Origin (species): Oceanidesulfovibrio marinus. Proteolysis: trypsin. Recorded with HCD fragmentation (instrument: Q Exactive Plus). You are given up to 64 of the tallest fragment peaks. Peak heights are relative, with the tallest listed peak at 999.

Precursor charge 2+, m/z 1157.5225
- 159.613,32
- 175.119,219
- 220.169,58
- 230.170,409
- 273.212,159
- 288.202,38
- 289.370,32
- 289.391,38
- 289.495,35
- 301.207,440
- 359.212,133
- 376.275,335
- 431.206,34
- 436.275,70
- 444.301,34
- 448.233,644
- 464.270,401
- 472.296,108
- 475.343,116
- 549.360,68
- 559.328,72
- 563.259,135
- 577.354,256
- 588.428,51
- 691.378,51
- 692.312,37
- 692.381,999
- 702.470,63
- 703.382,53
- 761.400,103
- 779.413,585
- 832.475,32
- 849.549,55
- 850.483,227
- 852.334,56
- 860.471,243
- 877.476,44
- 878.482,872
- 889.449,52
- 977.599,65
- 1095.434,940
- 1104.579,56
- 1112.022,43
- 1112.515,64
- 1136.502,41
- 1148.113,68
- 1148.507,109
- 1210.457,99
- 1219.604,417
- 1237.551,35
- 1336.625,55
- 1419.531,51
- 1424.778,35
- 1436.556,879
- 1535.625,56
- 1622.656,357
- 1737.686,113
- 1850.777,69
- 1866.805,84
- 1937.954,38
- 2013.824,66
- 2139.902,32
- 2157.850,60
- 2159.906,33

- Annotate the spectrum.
  m/z 175.119: y1 +R
m/z 288.202: y2 +L
m/z 448.233: y3 +C(+57.02)
m/z 563.259: y4 +D
m/z 852.334: y6 +C(+57.02)E
m/z 1095.434: y8 +GW
m/z 1210.457: y9 +D
m/z 1436.556: y11 +PE
m/z 1535.625: y12 +V
m/z 1622.656: y13 +S
m/z 1737.686: y14 +D
m/z 1850.777: y15 +L
m/z 2013.824: y16 +Y
m/z 301.207: b1 +(+229.16)-A
m/z 464.270: b2 +Y
m/z 577.354: b3 +L
m/z 692.381: b4 +D
m/z 779.413: b5 +S
m/z 878.482: b6 +V
m/z 1104.579: b8 +PE
m/z 1219.604: b9 +D
m/z 1866.805: b14
m/z 2139.902: b16 +C(+57.02)L
m/z 431.206: y3-NH3
m/z 1419.531: y11-NH3
m/z 761.400: b5-H2O
m/z 860.471: b6-H2O
m/z 273.212: a1
m/z 436.275: a2
m/z 549.360: a3
m/z 850.483: a6
m/z 1148.507: p-H2O²⁺
m/z 230.170: tag ion

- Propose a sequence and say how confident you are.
  1) (+229.16)-AYLDSVPEDGWC(+57.02)EDC(+57.02)LR (confident, 99%)
Further peaks fit a co-eluting peptide: (+229.16)-EISGSGEC(+57.02)STVQFNLVK(+229.16)/2 at m/z 1157.11, with y1 376.275, b2 472.296, y2 475.343, b3 559.328, y3 588.428, y4 702.470, b5 703.382, b7 889.449, y6 977.599, b9 1136.502, b10 1237.551, b11 1336.625, y10 1424.778, b16 1937.954